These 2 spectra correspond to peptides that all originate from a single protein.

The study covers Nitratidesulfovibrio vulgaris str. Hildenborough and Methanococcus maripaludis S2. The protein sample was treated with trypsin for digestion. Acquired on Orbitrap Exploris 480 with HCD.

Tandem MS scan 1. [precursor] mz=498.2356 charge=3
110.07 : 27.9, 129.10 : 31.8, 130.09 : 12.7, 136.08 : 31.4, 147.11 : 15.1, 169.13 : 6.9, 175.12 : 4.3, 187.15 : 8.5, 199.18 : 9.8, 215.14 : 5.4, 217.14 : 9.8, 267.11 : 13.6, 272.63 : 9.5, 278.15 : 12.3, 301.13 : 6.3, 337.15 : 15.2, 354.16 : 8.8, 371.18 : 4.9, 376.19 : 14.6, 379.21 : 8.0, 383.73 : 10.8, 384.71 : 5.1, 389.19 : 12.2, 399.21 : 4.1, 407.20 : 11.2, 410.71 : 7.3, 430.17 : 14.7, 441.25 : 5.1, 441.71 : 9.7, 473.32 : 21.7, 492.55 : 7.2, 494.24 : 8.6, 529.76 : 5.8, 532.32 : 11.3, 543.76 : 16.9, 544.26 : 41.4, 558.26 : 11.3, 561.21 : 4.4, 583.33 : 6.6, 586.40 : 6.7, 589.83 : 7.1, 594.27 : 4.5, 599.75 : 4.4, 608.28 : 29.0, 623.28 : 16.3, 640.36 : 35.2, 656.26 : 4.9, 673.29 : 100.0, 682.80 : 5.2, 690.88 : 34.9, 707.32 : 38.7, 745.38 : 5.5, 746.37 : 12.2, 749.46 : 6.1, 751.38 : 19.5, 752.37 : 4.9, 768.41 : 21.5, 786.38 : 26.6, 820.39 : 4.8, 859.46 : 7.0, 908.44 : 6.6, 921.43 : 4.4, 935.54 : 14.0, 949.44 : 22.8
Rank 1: TREGNDLYHEMK 0.99
Peak labels: 147.11 y1+ +K, 278.15 y2+ +M, 407.20 y3+ +E, 544.26 y4+ +H, 272.63 y4++, 707.32 y5+ +Y, 354.16 y5++, 410.71 y6++ +L, 558.26 b5+, 673.29 b6+ +D, 337.15 b6++, 786.38 b7+ +L, 949.44 b8+ +Y, 543.76 b9++ +H, 608.28 b10++ +E, 129.10 y1-H2O+, 130.09 y1-NH3+, 389.19 y3-H2O+, 267.11 int. HE, 301.13 int. YH, 430.17 int. YHE, 110.07 immonium H, 136.08 immonium Y
Another precursor seems to contribute: LTTDKGEYIAVRK/3 at m/z 498.62, with 215.14 b2+, 473.32 y4+, 586.40 y5+, 745.38 b7+, 749.46 y6+, 908.44 b8+

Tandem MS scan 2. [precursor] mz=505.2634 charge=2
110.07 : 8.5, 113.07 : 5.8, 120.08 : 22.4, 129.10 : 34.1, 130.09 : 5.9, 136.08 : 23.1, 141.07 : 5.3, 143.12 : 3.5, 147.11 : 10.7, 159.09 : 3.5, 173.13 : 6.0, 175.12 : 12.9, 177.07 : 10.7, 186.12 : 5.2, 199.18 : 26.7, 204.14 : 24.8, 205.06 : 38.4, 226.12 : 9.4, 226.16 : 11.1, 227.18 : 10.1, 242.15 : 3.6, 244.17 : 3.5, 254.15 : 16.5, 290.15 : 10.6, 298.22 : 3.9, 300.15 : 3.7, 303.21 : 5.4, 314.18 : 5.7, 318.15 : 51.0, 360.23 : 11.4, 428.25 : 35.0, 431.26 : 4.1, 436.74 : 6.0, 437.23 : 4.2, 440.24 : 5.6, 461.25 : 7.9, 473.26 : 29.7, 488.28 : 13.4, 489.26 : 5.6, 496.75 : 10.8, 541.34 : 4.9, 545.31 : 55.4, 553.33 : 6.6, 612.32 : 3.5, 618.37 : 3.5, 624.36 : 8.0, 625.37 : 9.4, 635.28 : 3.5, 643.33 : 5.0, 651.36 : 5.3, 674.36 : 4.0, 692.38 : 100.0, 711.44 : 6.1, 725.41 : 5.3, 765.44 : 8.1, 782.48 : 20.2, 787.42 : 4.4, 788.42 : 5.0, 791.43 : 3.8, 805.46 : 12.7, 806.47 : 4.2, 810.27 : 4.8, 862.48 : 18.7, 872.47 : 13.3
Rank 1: M[Oxidation]GLFGGAGVGK 0.99
Peak labels: 147.11 y1+ +K, 204.14 y2+ +G, 303.21 y3+ +V, 360.23 y4+ +G, 431.26 y5+ +A, 488.28 y6+ +G, 545.31 y7+ +G, 692.38 y8+ +F, 805.46 y9+ +L, 862.48 y10+ +G, 205.06 b2+ +M[Oxidation]G, 318.15 b3+ +L, 129.10 y1-H2O+, 130.09 y1-NH3+, 186.12 y2-H2O+, 141.07 b2-CH4SO+, 254.15 b3-CH4SO+, 643.33 b8-CH4SO+, 177.07 a2+, 290.15 a3+, 473.26 prec-CH4SO++, 496.75 prec-NH3++, 120.08 immonium F
Another precursor seems to contribute: KVYYGLYALQHR/3 at m/z 504.28, with 175.12 y1+, 440.24 y3+, 553.33 y4+, 624.36 y5+, 787.42 y6+

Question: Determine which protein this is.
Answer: ATP synthase subunit beta (atpD, Q72E04, Nitratidesulfovibrio vulgaris).

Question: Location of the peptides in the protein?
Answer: MGLFGGAGVGK (152-162), TREGNDLYHEMK (190-201).

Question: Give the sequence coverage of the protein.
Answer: In residues: 23 of 470, or 5%.